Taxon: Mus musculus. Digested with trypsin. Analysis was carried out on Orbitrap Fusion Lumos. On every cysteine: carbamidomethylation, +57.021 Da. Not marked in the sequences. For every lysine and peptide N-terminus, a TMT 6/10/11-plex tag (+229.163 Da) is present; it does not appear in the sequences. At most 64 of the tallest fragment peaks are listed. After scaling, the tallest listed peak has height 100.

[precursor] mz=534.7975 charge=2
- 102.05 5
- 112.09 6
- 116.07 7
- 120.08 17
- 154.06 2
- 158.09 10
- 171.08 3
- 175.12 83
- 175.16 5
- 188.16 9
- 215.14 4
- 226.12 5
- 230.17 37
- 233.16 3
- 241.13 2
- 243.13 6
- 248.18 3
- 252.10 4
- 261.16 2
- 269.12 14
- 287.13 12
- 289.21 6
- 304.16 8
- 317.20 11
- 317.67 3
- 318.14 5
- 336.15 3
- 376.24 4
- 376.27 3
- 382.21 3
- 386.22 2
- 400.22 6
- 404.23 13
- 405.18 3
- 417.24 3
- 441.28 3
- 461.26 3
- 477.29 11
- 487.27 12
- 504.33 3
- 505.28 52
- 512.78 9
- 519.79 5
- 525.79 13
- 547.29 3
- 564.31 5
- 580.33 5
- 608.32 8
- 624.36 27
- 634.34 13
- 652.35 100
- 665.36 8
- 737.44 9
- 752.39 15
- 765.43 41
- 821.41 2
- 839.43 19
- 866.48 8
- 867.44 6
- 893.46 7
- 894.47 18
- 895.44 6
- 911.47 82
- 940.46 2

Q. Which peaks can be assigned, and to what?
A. 175.12 y1 +R, 304.16 y2 +E, 417.24 y3 +L, 564.31 y4 +F, 665.36 y5 +T, 752.39 y6 +S, 317.20 b1 +S, 404.23 b2 +S, 505.28 b3 +T, 652.35 b4 +F, 765.43 b5 +L, 894.47 b6 +E, 158.09 y1-NH3, 287.13 y2-NH3, 400.22 y3-NH3, 547.29 y4-NH3, 386.22 b2-H2O, 487.27 b3-H2O, 634.34 b4-H2O, 289.21 a1, 376.24 a2, 477.29 a3, 624.36 a4, 737.44 a5, 866.48 a6, 525.79 p-H2O++, 215.14 int(LE-CO), 233.16 int(FL-CO), 243.13 int(LE), 261.16 int(FL), 318.14 int(STF-H2O), 336.15 int(STF), 102.05 imm(E), 112.09 imm(R-NH3), 120.08 imm(F), 230.17 intact tag

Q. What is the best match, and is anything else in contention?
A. SSTFLER
Reliability: 99%
Next best: none found

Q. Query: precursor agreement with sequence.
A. m/z calculated: 534.7980. Resulting error: -0.9 ppm.

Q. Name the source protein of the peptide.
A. Electrogenic sodium bicarbonate cotransporter 1 (Slc4a4, O88343), residues 1069 to 1075.

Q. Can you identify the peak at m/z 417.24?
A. The signal at m/z 417.24 is annotated y3: the last 3 residues (LER), charge 1+.

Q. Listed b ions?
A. b1, b2, b3, b4, b5 and b6.